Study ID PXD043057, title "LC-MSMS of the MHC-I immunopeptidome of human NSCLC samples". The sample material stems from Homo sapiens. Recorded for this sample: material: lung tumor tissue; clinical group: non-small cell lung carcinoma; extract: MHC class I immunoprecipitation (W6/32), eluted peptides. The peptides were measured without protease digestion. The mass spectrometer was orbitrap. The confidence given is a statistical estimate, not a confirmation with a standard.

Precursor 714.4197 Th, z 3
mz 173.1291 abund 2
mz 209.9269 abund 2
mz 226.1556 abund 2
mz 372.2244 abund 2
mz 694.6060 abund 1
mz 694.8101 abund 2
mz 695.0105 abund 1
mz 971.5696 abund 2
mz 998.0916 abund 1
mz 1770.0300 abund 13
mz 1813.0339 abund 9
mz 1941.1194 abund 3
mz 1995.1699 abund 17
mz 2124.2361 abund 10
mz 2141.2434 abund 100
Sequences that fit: {"SLKSDKKRKLEAKQEPKQ": "uncertain, 60%"}
Observed mass: 2140.237 Da
Identified fragments: a2 at 173.1291, y3 at 372.2244, b17^2 at 998.0916, b15 at 1770.0300, y15 at 1813.0339, y16 at 1941.1194, b17 at 1995.1699, p at 2141.2434